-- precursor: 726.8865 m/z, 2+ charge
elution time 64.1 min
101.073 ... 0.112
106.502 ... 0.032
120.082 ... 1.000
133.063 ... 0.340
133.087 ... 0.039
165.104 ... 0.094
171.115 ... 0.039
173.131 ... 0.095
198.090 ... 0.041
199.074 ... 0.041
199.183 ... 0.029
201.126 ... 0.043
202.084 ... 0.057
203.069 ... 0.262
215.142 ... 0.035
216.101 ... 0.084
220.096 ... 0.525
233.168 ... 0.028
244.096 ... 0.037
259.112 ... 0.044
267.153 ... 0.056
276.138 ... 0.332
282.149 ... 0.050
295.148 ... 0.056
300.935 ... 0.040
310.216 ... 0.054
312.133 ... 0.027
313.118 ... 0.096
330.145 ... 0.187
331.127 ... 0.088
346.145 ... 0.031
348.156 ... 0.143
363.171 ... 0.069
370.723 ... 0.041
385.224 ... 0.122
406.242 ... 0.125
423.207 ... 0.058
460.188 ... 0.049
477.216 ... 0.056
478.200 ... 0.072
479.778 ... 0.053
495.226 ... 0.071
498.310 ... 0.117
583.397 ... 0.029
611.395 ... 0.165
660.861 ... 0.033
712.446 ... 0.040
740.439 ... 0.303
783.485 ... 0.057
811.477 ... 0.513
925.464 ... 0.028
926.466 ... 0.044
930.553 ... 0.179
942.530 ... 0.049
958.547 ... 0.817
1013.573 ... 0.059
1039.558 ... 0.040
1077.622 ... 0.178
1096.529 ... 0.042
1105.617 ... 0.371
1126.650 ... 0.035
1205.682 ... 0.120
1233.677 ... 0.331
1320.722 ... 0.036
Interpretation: RLDIIEAFFQSN (near certain)
Mods: none
Elemental formula: C66H101N17O20
Calculated mass: 1451.7409 Da
Precursor mass error: +12.1 ppm
Share of listed intensity explained: 86%
Backbone bonds with an ion: 9 of 11
Protein: DNA-directed RNA polymerase subunit beta' (rpoC, A0A9Q3SUC4)
Protein positions: 210-221
Taxon: Leuconostoc gasicomitatum
Neutral mass: 1451.758 Da
Peptide ends: one end was not made by the enzyme
Stretches of unproven order: R1-D3
Peak labels:
- y1, 133.063
- y2, 220.096
- y3, 348.156
- y4, 495.226
- b3, 385.224
- b4, 498.310
- b5, 611.395
- b6, 740.439
- b6 2+, 370.723
- b7, 811.477
- b7 2+, 406.242
- b8, 958.547
- b8 2+, 479.778
- b9, 1105.617
- b10, 1233.677
- b11, 1320.722
- b11 2+, 660.861
- y2-H2O, 202.084
- y2-NH3, 203.069
- y3-H2O, 330.145
- y3-NH3, 331.127
- y4-H2O, 477.216
- y4-NH3, 478.200
- a5, 583.397
- a6, 712.446
- a7, 783.485
- a8, 930.553
- a9, 1077.622
- a10, 1205.682
- internal QS-H2O, 198.090
- internal QS, 216.101
- internal FF-CO, 267.153
- internal FQ, 276.138
- internal FF, 295.148
- internal FQS, 363.171
- internal FFQ, 423.207
- imm. Q, 101.073
- imm. F, 120.082

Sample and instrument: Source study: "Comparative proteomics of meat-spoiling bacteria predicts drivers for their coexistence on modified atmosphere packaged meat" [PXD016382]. Peptides were generated by digestion with trypsin. The instrument was Q Exactive HF-X, and the fragmentation method was HCD.